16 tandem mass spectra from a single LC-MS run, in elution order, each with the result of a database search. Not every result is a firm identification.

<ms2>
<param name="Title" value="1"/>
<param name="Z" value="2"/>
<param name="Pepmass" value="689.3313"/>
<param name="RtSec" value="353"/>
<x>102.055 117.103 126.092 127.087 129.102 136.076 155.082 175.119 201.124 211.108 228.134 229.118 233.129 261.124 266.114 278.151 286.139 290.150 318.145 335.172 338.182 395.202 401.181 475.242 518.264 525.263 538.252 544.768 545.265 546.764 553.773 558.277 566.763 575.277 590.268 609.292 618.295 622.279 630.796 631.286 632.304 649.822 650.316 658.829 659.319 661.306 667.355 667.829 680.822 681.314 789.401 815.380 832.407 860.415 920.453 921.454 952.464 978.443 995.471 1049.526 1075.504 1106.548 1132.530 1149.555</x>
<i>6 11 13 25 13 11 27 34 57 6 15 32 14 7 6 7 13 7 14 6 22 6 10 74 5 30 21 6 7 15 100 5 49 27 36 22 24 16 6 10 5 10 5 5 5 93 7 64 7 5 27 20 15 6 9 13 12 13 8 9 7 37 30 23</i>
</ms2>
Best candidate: VEGPYK[+43.0058]ADHYR
Certainty: 0.80
Runners-up: [+43.0058]-VEGPYKADHYR (prob. 0.05)
Localization is not certain.
Interpreted peaks (first sequence):
y1	175.119
y2	338.182
y3	475.242
y4	590.268
y5	661.306
y6	832.407
y7	995.471
y8^2	546.764
y9	1149.555
y9^2	575.277
b2	229.118
b3	286.139
y6-17	815.380
y7-17	978.443
y8-17	1075.504
y8-17^2	538.252
y9-17^2	566.763
y10-18^2	630.796
y10-17^2	631.286
b2-18	211.108
a2	201.124
precursor-17^2	680.822
GP-28 internal	127.087
GP internal	155.082
PY-28 internal	233.129
PY internal	261.124
GPY internal	318.145
YK[+43.0058] internal	335.172
imm(E)	102.055
imm(Y)	136.076

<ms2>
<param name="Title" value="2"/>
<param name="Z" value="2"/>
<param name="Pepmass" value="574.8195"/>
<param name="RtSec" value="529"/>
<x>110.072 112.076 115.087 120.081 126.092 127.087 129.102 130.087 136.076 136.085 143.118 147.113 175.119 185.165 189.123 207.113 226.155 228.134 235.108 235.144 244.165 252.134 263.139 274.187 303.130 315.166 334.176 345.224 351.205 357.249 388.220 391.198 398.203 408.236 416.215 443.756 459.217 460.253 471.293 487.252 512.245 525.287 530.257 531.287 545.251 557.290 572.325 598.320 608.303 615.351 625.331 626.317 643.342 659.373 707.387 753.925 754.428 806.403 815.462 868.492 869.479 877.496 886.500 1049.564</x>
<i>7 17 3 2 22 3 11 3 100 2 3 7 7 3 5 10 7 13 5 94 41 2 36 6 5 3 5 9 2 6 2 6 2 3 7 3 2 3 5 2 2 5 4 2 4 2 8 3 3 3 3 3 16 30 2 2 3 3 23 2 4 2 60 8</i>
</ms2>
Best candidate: VYAK[+27.9949]STNLPK
Certainty: 0.90
Interpreted peaks:
y1	147.113
y2	244.165
y3	357.249
y4	471.293
y6	659.373
y7	815.462
y7^2	408.236
y8	886.500
y8^2	443.756
y9	1049.564
y9^2	525.287
b2	263.139
b3	334.176
y1-18	129.102
y1-17	130.087
y2-18	226.155
y8-18	868.492
y8-17	869.479
a2	235.144
YA-28 internal	207.113
AK[+27.9949] internal	228.134
YA internal	235.108
STN internal	303.130
AK[+27.9949]S internal	315.166
YAK[+27.9949] internal	391.198
AK[+27.9949]ST internal	416.215
K[+27.9949]STN internal	459.217
imm(Y)	136.076

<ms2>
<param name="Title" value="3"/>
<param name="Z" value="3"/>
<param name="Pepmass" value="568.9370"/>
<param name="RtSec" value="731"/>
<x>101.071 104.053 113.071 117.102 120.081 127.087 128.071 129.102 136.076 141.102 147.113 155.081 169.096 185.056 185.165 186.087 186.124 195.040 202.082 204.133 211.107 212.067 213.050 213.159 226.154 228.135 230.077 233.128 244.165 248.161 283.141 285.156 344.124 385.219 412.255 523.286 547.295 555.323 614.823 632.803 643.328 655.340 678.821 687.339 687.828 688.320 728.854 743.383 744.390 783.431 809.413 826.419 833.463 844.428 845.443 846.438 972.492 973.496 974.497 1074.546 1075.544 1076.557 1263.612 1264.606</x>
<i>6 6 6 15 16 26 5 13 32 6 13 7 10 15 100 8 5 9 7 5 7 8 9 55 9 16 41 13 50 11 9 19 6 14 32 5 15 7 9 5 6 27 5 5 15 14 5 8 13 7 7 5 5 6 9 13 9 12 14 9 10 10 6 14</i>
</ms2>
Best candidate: DNFGPANYK[+42.0106]NEPAPK via the M+1 peak
Certainty: 0.45
Runners-up: DNFGPAN[+0.9840]YK[+42.0106]NEPAPK (prob. 0.30); another sequence or form (prob. 0.25)
Deamidation and a 13C precursor both add about 1 Da.
Interpreted peaks (first sequence):
y1	147.113
y2	244.165
y4	412.255
y6	655.340
b2	230.077
y1-18	129.102
y2-18	226.154
y5-18	523.286
b2-18	212.067
b2-17	213.050
a2	202.082
PAN internal	283.141
imm(F)	120.081
imm(Y)	136.076

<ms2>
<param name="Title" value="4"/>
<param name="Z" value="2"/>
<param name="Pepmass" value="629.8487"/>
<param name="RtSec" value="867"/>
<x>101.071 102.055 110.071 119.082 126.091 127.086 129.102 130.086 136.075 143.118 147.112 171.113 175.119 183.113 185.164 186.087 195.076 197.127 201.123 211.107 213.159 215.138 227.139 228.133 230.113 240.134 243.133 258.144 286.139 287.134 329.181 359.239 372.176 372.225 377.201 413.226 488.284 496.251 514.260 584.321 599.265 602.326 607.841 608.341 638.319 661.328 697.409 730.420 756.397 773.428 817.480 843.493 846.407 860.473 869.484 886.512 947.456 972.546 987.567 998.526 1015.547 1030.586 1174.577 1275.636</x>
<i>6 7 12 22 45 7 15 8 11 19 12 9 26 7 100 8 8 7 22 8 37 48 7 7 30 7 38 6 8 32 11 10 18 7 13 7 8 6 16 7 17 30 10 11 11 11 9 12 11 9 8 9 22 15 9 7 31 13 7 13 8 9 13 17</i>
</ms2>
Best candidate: EVGLYLK[+43.0058]THR
Certainty: 0.40
Runners-up: another sequence or form (prob. 0.60)
Interpreted peaks:
y1	175.119
y3	413.226
y4	584.321
y5	697.409
y6	860.473
y8	1030.586
b3	286.139
b2-18	211.107
a1	102.055
a2	201.123
a3	258.144
imm(H)	110.071
imm(Y)	136.075

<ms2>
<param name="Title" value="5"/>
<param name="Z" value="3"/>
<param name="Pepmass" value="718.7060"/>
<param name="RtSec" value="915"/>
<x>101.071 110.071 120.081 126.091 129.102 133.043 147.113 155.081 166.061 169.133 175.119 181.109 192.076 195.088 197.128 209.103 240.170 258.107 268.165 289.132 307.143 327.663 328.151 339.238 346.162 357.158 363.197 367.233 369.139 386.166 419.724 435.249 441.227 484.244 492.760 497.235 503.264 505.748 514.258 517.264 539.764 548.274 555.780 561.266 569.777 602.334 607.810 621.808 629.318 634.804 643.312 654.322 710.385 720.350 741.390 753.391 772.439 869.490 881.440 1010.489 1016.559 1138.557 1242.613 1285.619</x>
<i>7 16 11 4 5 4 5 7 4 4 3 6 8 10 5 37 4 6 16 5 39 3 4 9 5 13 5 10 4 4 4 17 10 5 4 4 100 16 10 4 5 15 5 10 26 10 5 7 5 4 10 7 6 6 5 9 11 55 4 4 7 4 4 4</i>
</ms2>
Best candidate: AHHK[+43.0058]HVQEQFPGLVPVC[+57.0215]K
Certainty: 0.90
Interpreted peaks:
y1	147.113
y2	307.143
y4	503.264
y5	602.334
y7	772.439
y8	869.490
y8^2	435.249
y9	1016.559
b2	209.103
b3	346.162
b4	517.264
b5	654.322
b5^2	327.663
b6	753.391
b7	881.440
b7^2	441.227
b8	1010.489
b8^2	505.748
b9	1138.557
b9^2	569.777
b10	1285.619
b10^2	643.312
b12^2	720.350
y1-18	129.102
y2-18	289.132
b3-18	328.151
b8-17^2	497.235
b9-17^2	561.266
b10-17^2	634.804
a2	181.109
PG internal	155.081
VP-28 internal	169.133
VP internal	197.128
QE internal	258.107
PGL internal	268.165
PVC[+57.0215] internal	357.158
PGLV internal	367.233
QEQ internal	386.166
imm(Q)	101.071
imm(H)	110.071
imm(F)	120.081
imm(C(cam))	133.043

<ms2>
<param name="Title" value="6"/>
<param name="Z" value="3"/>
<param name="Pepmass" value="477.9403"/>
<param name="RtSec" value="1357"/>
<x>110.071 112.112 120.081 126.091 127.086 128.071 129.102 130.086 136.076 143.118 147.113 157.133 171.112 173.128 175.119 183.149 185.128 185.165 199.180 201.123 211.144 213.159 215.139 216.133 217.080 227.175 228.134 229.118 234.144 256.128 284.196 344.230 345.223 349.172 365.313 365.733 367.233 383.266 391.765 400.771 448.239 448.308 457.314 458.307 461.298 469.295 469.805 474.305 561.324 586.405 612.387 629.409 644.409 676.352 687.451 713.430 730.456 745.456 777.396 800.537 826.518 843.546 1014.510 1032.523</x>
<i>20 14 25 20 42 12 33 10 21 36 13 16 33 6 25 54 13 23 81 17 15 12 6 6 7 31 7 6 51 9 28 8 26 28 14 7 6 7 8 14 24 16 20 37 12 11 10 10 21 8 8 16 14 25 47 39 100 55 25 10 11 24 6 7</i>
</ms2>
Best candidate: VAIVTK[+42.0106]TDLVDSK via the M+1 peak
Certainty: 0.90
Interpreted peaks:
y1	147.113
y2	234.144
y3	349.172
y4	448.239
y5	561.324
y6	676.352
y7	777.396
b2	171.112
b3	284.196
b4	383.266
y1-18	129.102
y1-17	130.086
y2-18	216.133
a2	143.118
imm(K(ac)-17)	126.091

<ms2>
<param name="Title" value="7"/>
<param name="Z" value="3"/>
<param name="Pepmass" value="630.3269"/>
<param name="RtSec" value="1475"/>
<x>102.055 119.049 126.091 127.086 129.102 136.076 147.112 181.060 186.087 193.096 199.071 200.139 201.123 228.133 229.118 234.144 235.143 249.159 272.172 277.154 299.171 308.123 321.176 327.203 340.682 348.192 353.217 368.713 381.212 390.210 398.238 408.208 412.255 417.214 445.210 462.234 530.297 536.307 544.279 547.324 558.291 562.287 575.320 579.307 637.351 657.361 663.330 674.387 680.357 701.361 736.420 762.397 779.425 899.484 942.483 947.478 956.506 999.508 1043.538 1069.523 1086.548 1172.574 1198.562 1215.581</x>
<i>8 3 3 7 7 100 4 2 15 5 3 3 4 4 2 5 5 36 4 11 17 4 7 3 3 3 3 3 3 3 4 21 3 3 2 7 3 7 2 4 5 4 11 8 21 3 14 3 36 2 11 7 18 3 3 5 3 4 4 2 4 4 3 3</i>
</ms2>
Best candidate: YIANLVESGYVTK[+43.0058]SSSK
Certainty: 0.90
Interpreted peaks:
y1	147.112
y2	234.144
y3	321.176
y4	408.208
y5	579.307
y6	680.357
y6^2	340.682
y7	779.425
y8	942.483
y9	999.508
y10	1086.548
y11	1215.581
b2	277.154
b3	348.192
b4	462.234
b5	575.320
b6	674.387
b9	947.478
y1-18	129.102
y5-17	562.287
y6-17	663.330
y7-17	762.397
y7-18^2	381.212
y10-17	1069.523
y11-17	1198.562
b4-17	445.210
b5-17	558.291
b6-17	657.361
a2	249.159
a5	547.324
AN internal	186.087
NL-28 internal	200.139
VT internal	201.123
NL internal	228.133
VE internal	229.118
IAN internal	299.171
SGY internal	308.123
NLV internal	327.203
ANLV internal	398.238
IANL internal	412.255
imm(E)	102.055
imm(Y)	136.076

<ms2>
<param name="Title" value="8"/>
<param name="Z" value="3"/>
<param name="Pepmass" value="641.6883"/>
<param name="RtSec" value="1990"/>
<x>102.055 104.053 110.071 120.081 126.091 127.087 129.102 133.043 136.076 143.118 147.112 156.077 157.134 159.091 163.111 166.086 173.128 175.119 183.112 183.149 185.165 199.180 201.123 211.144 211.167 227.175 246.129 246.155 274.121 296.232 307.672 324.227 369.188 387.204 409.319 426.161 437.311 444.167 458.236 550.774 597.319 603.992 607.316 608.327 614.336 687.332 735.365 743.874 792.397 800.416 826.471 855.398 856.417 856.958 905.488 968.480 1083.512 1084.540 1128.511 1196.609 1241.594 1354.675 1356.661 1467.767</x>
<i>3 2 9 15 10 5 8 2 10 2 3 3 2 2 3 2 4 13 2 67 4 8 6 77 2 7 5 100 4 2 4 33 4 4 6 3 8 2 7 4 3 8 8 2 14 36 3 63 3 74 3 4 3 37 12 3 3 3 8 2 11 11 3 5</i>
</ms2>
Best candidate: LPIILC[+57.0215]INK[+27.9949]TDRPDAR
Certainty: 0.85
Runners-up: another sequence or form (prob. 0.15)
Interpreted peaks:
y1	175.119
y2	246.155
y4	458.236
y5	614.336
y5^2	307.672
y9^2	550.774
y10^2	607.316
y11^2	687.332
y12^2	743.874
y13^2	800.416
y14^2	856.958
y15^2	905.488
y15^3	603.992
b2	211.144
b3	324.227
b4	437.311
y8-18	968.480
y9-17	1083.512
y10-17	1196.609
y12-17^2	735.365
a2	183.149
a3	296.232
a4	409.319
II-28 internal	199.180
II internal	227.175
LC[+57.0215]-28 internal	246.129
LC[+57.0215] internal	274.121
DRP internal	369.188
ILC[+57.0215] internal	387.204
imm(C(cam))	133.043

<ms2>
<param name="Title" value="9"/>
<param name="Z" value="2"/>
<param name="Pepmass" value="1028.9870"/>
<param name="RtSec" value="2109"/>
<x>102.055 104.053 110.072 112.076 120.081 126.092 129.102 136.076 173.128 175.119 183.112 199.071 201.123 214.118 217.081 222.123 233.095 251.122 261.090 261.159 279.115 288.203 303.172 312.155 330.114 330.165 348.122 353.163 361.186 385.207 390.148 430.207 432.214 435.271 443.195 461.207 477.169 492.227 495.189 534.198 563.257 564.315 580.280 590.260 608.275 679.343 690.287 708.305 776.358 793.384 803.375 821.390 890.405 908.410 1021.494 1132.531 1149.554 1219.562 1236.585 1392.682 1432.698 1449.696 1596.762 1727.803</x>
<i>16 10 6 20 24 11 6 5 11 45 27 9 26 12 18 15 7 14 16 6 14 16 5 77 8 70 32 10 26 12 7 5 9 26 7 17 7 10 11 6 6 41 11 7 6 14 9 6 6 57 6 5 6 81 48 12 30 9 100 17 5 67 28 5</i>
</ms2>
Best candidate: LSEMFGK[+27.9949]SQIDNDEFLR
Certainty: 0.90
Interpreted peaks:
y1	175.119
y2	288.203
y3	435.271
y4	564.315
y5	679.343
y6	793.384
y8	1021.494
y10	1236.585
y11	1392.682
y12	1449.696
y13	1596.762
y14	1727.803
b2	201.123
b3	330.165
b4	461.207
b5	608.275
b7	821.390
b8	908.410
b10	1149.554
y6-17	776.358
y10-17	1219.562
b2-18	183.112
b3-18	312.155
b4-18	443.195
b5-18	590.260
b7-18	803.375
b8-18	890.405
b10-17	1132.531
a2	173.128
a5	580.280
SE-18 internal	199.071
GK[+27.9949] internal	214.118
SE internal	217.081
EM-28 internal	233.095
MF-28 internal	251.122
EM internal	261.090
FL internal	261.159
MF internal	279.115
SEM-18 internal	330.114
SEM internal	348.122
FGK[+27.9949] internal	361.186
MFGK[+27.9949] internal	492.227
SEMF internal	495.189
imm(E)	102.055
imm(M)	104.053
imm(F)	120.081

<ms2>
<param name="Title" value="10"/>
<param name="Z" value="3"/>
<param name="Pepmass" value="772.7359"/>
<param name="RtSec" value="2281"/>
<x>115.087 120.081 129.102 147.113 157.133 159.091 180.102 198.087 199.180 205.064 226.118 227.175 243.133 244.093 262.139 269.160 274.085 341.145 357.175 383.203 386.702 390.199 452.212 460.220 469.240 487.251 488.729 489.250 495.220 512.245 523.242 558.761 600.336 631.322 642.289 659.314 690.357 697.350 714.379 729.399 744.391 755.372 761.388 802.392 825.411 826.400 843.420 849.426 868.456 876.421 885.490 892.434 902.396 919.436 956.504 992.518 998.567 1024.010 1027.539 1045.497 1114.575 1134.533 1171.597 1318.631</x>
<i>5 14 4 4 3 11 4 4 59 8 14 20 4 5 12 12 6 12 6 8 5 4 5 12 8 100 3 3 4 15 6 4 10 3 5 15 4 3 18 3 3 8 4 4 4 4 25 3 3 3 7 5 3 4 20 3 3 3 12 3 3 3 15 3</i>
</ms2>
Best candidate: LIPK[+43.0058]NEFLM[+15.9949]GSALENLPQDK
Certainty: 0.90
Interpreted peaks:
y1	147.113
y2	262.139
y3	390.199
y4	487.251
y5	600.336
y6	714.379
y7	843.420
y8	956.504
y9	1027.539
y10	1114.575
y11	1171.597
y12	1318.631
b2	227.175
b7	885.490
b8	998.567
y1-18	129.102
y4-18	469.240
y6-17	697.350
y7-18	825.411
y7-17	826.400
b7-17	868.456
a2	199.180
M[+15.9949]G internal	205.064
PQ internal	226.118
LE internal	243.133
NE internal	244.093
PK[+43.0058] internal	269.160
PQD internal	341.145
LEN internal	357.175
PK[+43.0058]N internal	383.203
PK[+43.0058]NE internal	512.245
PK[+43.0058]NEF internal	659.314
imm(F)	120.081

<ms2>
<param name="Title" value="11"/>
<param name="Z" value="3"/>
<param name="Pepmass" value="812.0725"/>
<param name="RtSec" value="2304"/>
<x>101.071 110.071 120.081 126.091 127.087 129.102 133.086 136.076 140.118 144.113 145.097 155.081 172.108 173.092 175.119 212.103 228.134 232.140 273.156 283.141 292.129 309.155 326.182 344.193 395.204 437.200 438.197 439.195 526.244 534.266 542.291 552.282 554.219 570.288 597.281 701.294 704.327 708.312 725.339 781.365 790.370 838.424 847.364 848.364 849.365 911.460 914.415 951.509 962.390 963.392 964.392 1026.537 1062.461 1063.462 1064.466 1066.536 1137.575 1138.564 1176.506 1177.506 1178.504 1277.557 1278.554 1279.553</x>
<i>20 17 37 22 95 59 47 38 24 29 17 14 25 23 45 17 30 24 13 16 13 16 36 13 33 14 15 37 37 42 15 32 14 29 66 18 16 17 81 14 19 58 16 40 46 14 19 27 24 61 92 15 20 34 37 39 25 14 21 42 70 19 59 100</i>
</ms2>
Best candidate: GGPSTGLPTK[+42.0106]TEQADLLQAM[+15.9949]FGR via the M+1 peak
Certainty: 0.90
Runners-up: GGPSTGLPTK[+42.0106]TEQ[+0.9840]ADLLQAM[+15.9949]FGR (prob. 0.10)
Deamidation and a 13C precursor both add about 1 Da.
Interpreted peaks (first sequence):
y1	175.119
y2	232.140
y4	526.244
y5	597.281
y6	725.339
y7	838.424
y8	951.509
y9	1066.536
y10	1137.575
b3	212.103
b7	570.288
y6-17	708.312
b6-18	439.195
b7-18	552.282
a7	542.291
imm(Q)	101.071
imm(F)	120.081
imm(K(ac)-17)	126.091

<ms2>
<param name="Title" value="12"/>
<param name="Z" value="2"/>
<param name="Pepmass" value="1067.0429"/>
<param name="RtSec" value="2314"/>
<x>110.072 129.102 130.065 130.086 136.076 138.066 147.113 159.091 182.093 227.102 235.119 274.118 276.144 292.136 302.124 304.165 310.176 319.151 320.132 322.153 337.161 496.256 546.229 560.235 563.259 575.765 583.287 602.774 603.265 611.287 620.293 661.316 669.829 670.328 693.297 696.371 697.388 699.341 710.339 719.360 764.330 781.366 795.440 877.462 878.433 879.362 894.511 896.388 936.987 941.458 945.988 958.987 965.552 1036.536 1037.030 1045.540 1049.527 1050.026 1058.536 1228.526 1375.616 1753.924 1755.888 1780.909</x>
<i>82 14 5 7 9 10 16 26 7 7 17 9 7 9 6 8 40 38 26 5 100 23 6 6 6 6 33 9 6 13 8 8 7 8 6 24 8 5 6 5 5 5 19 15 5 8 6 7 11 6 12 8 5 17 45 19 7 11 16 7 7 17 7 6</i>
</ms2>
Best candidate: QAHPEFADK[+43.0058]TAVVLSWYK
Certainty: 0.90
Interpreted peaks:
y1	147.113
y2	310.176
y3	496.256
y4	583.287
y5	696.371
y6	795.440
y7	894.511
y8	965.552
b3	337.161
b5	563.259
b7	781.366
b8	896.388
b11^2	620.293
b12^2	669.829
b13^2	719.360
y1-18	129.102
y1-17	130.086
y16-17^2	958.987
b2-18	182.093
b3-18	319.151
b3-17	320.132
b5-17	546.229
b6-17	693.297
b7-17	764.330
b8-17	879.362
b10-18^2	575.765
b11-18^2	611.287
b12-17^2	661.316
precursor-17^2	1058.536
PE internal	227.102
HP internal	235.119
SW internal	274.118
PEFAD internal	560.235
imm(H)	110.072
imm(Y)	136.076
imm(W)	159.091
b12^2 iso1	670.328

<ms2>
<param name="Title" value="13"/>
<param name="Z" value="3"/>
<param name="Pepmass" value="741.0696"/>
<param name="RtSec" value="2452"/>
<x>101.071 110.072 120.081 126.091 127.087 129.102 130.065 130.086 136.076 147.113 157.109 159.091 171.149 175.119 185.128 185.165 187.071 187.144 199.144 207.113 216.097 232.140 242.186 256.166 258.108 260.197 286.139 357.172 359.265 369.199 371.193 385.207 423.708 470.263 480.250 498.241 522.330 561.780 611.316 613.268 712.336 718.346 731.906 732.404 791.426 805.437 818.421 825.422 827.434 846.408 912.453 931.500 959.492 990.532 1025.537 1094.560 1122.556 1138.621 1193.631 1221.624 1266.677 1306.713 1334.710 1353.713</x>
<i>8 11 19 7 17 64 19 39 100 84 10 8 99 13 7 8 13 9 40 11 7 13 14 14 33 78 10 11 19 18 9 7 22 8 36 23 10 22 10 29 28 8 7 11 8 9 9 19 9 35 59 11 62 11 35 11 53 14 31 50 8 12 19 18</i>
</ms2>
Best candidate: VVGEALAGK[+43.0058]SQLLSLVDEHGR
Certainty: 0.90
Interpreted peaks:
y1	175.119
y2	232.140
y3	369.199
y4	498.241
y5	613.268
y6	712.336
y7	825.422
y8	912.453
y9	1025.537
y10	1138.621
y11	1266.677
y12	1353.713
y14^2	791.426
b2	199.144
b3	256.166
b4	385.207
y1-18	157.109
y15-17^2	818.421
a2	171.149
GEA internal	258.108
VGE internal	286.139
GEAL internal	371.193
imm(Q)	101.071
imm(H)	110.072

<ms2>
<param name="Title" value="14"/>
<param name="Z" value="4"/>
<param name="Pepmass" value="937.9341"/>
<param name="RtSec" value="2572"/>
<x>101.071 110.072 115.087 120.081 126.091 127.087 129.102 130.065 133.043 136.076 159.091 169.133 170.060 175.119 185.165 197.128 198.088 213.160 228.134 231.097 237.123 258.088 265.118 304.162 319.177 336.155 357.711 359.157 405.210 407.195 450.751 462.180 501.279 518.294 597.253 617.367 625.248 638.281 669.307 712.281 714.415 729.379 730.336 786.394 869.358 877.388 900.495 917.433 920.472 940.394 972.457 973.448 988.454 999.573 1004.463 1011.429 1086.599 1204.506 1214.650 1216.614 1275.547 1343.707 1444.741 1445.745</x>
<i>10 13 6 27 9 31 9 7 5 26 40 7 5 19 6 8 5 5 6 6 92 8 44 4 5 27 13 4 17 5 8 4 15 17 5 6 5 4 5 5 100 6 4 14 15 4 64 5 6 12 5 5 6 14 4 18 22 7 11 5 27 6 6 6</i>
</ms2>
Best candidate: TYAAGGDVTHC[+57.0215]AAPC[+57.0215]FGYSFK[+42.0106]TEQSVWPVLTER via the M+1 peak
Certainty: 0.99
Interpreted peaks:
y1	175.119
y2	304.162
y3	405.210
y4	518.294
y5	617.367
y6	714.415
y6^2	357.711
y7	900.495
y7^2	450.751
y8	999.573
y9	1086.599
y10	1214.650
y11	1343.707
y12	1444.741
b2	265.118
b3	336.155
b4	407.195
b10	973.448
b12	1204.506
b13	1275.547
b13^2	638.281
a2	237.123
PV-28 internal	169.133
VL-28 internal	185.165
PV internal	197.128
VL internal	213.160
TE internal	231.097
TEQ internal	359.157
PC[+57.0215]FG internal	462.180
PC[+57.0215]FGY internal	625.248
PC[+57.0215]FGYS internal	712.281
imm(Q)	101.071
imm(H)	110.072
imm(F)	120.081
imm(K(ac)-17)	126.091
imm(C(cam))	133.043
imm(Y)	136.076
imm(W)	159.091
y12 iso1	1445.745

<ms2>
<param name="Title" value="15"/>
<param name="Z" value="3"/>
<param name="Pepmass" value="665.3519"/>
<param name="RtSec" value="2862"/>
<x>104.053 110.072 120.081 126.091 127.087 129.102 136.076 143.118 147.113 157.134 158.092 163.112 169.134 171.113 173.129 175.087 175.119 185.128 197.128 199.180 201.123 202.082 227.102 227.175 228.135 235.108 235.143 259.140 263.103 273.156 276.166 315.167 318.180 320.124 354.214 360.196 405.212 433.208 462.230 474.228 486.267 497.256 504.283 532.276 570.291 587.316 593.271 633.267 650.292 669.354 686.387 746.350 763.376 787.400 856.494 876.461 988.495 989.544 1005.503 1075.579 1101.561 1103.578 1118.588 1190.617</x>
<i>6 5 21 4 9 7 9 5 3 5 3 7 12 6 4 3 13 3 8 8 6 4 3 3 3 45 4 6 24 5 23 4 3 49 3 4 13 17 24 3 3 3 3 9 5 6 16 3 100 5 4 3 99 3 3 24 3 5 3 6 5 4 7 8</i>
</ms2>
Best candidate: DFGLVTK[+43.0058]SNLILGMGETR
Certainty: 0.90
Interpreted peaks:
y1	175.119
y2	276.166
y3	405.212
y4	462.230
y5	593.271
y6	650.292
y7	763.376
y8	876.461
y9	989.544
y10	1103.578
y11	1190.617
b2	263.103
b3	320.124
b4	433.208
b5	532.276
b9	1005.503
b10	1118.588
y1-17	158.092
y2-17	259.140
y6-17	633.267
y7-17	746.350
y9-18^2	486.267
b7-17	787.400
b10-17	1101.561
a2	235.108
a5	504.283
GL-28 internal	143.118
GL internal	171.113
VT-28 internal	173.129
LI-28 internal	199.180
VT internal	201.123
SN internal	202.082
LI internal	227.175
NL internal	228.135
TK[+43.0058] internal	273.156
SNL internal	315.167
FGL internal	318.180
TK[+43.0058]SN internal	474.228
imm(M)	104.053
imm(F)	120.081

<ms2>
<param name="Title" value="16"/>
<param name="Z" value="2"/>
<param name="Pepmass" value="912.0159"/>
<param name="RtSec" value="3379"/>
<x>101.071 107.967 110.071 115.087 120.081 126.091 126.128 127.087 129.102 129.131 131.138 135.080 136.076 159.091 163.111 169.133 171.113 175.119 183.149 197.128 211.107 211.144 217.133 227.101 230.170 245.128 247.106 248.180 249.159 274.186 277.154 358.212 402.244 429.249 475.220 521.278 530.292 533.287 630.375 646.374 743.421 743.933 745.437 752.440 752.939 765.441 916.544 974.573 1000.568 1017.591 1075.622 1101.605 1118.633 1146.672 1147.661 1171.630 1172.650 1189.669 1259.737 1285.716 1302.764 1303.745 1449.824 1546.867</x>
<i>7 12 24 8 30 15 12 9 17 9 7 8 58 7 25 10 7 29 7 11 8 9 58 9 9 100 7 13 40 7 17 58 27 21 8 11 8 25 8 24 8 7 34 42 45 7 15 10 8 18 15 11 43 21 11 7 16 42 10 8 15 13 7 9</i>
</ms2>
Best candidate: YLPFLATTK[+43.0058]VLMGAVR
Certainty: 0.90
Interpreted peaks:
y1	175.119
y2	274.186
y4	402.244
y5	533.287
y6	646.374
y7	745.437
y8	916.544
y9	1017.591
y10	1118.633
y11	1189.669
y12	1302.764
y13	1449.824
y14	1546.867
b2	277.154
b4	521.278
y9-17	1000.568
y10-17	1101.605
y11-17	1172.650
y12-17	1285.716
y14-17^2	765.441
a2	249.159
AV internal	171.113
LP-28 internal	183.149
LP internal	211.144
PF-28 internal	217.133
PF internal	245.128
LPF internal	358.212
PFLA internal	429.249
imm(F)	120.081
imm(Y)	136.076

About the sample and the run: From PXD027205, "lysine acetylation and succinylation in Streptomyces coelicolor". The origin of the sample is Streptomyces coelicolor. The study maps lysine acetylation and succinylation in Streptomyces coelicolor and tests how deleting the sirtuin-type deacylases CobB1 and CobB2 changes them. Wild type was profiled for the acetylome, and wild type, ∆SccobB1 and ∆SccobB2 were quantified in three biological replicates after antibody enrichment of acetylated or succinylated peptides. Protease used: trypsin. The measurements used Q Exactive HF-X as the mass spectrometer and HCD for fragmentation.